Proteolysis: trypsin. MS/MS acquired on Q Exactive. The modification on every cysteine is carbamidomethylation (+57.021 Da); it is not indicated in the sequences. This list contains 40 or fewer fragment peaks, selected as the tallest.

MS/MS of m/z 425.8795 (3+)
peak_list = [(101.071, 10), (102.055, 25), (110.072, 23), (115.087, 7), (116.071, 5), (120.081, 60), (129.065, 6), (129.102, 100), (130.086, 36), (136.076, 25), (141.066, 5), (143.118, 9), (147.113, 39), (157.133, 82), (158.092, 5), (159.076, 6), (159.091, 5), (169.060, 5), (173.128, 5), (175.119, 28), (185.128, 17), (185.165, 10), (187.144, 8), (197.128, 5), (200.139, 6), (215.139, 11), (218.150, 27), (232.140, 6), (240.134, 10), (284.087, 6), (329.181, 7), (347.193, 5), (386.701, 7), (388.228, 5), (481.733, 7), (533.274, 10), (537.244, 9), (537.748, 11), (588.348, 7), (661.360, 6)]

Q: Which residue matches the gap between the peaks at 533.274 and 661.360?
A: The step is 128.086; lysine (K) has residue mass 128.095 and matches it.

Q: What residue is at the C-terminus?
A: Lysine [K].

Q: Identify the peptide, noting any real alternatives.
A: ALEGDEKWEAK (0.99)

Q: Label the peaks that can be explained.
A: 102.055 is imm. E, 129.102 is y1-H2O, 130.086 is y1-NH3, 147.113 is y1, 157.133 is a2, 159.091 is imm. W, 185.128 is b2, 200.139 is y2-H2O, 218.150 is y2, 329.181 is y3-H2O, 347.193 is y3, 386.701 is y6-H2O++, 481.733 is y8++, 533.274 is y4, 537.244 is y9-H2O++, 537.748 is y9-H2O++ 13C, 661.360 is y5

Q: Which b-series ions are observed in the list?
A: b2.